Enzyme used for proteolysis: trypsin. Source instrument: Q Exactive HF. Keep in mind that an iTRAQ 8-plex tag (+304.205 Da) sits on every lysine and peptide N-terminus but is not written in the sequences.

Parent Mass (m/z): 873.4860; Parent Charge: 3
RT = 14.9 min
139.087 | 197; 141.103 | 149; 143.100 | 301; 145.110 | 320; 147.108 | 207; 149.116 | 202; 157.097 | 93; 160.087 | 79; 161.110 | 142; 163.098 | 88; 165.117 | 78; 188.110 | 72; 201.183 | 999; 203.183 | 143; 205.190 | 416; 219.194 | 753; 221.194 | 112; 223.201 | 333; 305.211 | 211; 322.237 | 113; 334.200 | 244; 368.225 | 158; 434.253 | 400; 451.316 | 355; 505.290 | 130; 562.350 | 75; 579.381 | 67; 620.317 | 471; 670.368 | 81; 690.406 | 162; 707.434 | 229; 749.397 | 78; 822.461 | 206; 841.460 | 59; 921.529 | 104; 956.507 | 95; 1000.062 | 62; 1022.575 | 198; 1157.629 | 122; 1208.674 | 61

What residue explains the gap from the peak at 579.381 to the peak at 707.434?
Observed 128.053, residue mass 128.059, matched to glutamine (Q).

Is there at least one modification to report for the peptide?
Yes, it carries deamidation on N3.

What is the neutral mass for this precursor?
2617.436 Da, which is the difference m/z − 1.00728 multiplied by 3.

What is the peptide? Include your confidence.
EAN[Deamidated]GKTEASVTVDQQK
Confidence in the match: 0.99

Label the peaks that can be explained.
305.21 = tag ion; 434.25 = b1; 451.32 = y1; 505.29 = b2; 562.35 = y2-NH3; 579.38 = y2; 620.32 = b3; 670.37 = b7^2+; 690.41 = y3-NH3; 707.43 = y3; 749.40 = b9^2+; 822.46 = y4; 921.53 = y5; 956.51 = b13^2+; 1000.06 = y13^2+; 1022.58 = y6; 1208.67 = y8

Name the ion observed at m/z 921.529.
Ion: y5. m/z: 921.529. Corresponds to the last 5 residues (VDQQK), charge 1+.

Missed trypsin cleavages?
The sequence shows 1: after K5.